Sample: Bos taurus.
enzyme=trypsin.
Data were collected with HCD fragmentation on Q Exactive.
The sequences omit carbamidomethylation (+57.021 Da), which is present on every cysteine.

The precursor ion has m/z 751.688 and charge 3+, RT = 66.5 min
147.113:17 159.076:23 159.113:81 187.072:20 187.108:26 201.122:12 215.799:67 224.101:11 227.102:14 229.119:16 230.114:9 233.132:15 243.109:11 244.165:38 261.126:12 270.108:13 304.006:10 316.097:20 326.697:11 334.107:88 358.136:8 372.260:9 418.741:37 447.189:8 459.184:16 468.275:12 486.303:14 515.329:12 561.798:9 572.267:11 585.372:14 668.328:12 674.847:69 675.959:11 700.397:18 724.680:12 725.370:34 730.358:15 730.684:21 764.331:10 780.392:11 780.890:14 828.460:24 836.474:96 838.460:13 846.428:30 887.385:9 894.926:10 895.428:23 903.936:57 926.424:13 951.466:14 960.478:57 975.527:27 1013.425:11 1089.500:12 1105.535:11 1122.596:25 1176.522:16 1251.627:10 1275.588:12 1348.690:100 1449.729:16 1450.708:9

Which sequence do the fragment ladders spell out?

The precursor, m/z 751.688 with charge state 3+, has neutral mass 2252.042 Da.

y series, reading in from the C-terminus, initial value water plus a proton (19.018):
y1 147.113: +128.095 = K
y2 244.165: +97.052 = P
y3 372.260: +128.095 = K
y4 486.303: +114.043 = N
y5 585.372: +99.069 = V
y6 700.397: +115.025 = D
y7 828.460: +128.063 = Q
y8 975.527: +147.067 = F
y9 1122.596: +147.069 = F
y10 1251.627: +129.031 = E
y11 1348.690: +97.063 = P
y12 1449.729: +101.039 = T
The whole peptide (MH+) lies 803.32 above the last y ion, matching a gap, not read here

Here is the b series, read from the N-terminus and starting from a proton (1.007):
b ion 187.072: +186.065 = a gap that could be W, or A + D, or E + G
b ion 334.107: +147.035 = M(+15.99)
b ion 447.189: +113.082 = L/I

Between the cleavages of b 447.189 and y 1449.729, by the precursor mass: 357.14 = a gap, not read here

Together the steps give [186.065 Da]M(+15.99)L[357.14 Da]TPEFFQDVNKPK, with each open stretch written as its mass. L = Leu or Ile.

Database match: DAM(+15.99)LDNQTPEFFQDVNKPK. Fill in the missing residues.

186.065 = DA (calculated 186.064)
357.14 = DNQ (calculated 357.128)
Its calculated mass is 2252.042 Da, and the precursor gives 2252.042.

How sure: 0.99
Explained peaks: 147.113 y1 | 159.076 a2 | 187.072 b2 | 201.122 internal LD-CO | 227.102 internal PE | 229.119 internal LD | 230.114 internal QT | 233.132 internal M(+15.99)L-CO | 243.109 internal NQ | 244.165 y2 | 261.126 internal M(+15.99)L | 270.108 b3-CH4SO | 316.097 b3-H2O | 334.107 b3 | 358.136 internal DNQ | 372.260 y3 | 447.189 b4 | 459.184 internal DNQT | 486.303 y4 | 561.798 y9^2+ | 585.372 y5 | 674.847 y11^2+ | 700.397 y6 | 725.370 y12^2+ | 730.358 p-CH4SO^3+ | 780.392 y13-H2O^2+ | 780.890 y13-NH3^2+ | 828.460 y7 | 846.428 y14^2+ | 894.926 y15-H2O^2+ | 895.428 y15-NH3^2+ | 903.936 y15^2+ | 951.466 y16-H2O^2+ | 960.478 y16^2+ | 975.527 y8 | 1122.596 y9 | 1251.627 y10 | 1348.690 y11 | 1449.729 y12